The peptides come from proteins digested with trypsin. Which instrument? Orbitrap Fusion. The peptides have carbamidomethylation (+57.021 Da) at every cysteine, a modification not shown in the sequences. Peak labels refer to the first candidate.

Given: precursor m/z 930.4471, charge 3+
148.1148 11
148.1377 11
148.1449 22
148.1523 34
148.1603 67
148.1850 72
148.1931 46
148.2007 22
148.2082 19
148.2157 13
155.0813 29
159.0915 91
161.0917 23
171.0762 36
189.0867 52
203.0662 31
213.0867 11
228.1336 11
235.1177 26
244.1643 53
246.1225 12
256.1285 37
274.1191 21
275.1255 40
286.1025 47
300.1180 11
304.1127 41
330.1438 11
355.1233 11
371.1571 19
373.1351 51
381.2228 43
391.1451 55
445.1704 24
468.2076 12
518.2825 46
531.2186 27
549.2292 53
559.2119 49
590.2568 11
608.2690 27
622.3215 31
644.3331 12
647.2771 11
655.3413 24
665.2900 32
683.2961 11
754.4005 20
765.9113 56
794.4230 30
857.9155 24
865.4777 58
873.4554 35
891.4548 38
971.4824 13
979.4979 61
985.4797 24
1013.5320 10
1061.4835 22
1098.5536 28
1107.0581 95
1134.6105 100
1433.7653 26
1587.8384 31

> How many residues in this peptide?
Length: 27 residues.

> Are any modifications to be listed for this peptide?
No, there is none to report.

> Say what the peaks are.
y2 +PK = 244.16, y3 +H = 381.22, y4 +H = 518.28, y5 +H = 655.34, y7 +PL = 865.48, y10 +PTA = 1134.61, y13 +PTT = 1433.77, y14++ +P = 765.91, y15 +G = 1587.84, y15++ = 794.42, y17++ +SA = 873.46, y19++ +PD = 979.50, y22++ +PGT = 1107.06, b2 +ST = 189.09, b3 +D = 304.11, b4 +S = 391.15, y22-NH3++ = 1098.55, b2-H2O = 171.08, b3-H2O = 286.10, b4-H2O = 373.14, b5-H2O = 559.21, a2 = 161.09, int(PG) = 155.08, int(DS) = 203.07, int(PD) = 213.09, int(HP) = 235.12, int(SW-CO) = 246.12, int(PGT) = 256.13, int(SW) = 274.12, int(HH) = 275.13, int(PDS) = 300.12, int(GTPD) = 371.16, int(PGTPD) = 468.21, int(PLHHH) = 622.32, Imm-W = 159.09

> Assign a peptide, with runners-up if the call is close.
STDSWPGTPDSAGPPTTPTAPLHHHPK
Est. probability: 99%

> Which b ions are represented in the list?
b2, b3 and b4.

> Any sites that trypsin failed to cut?
Zero.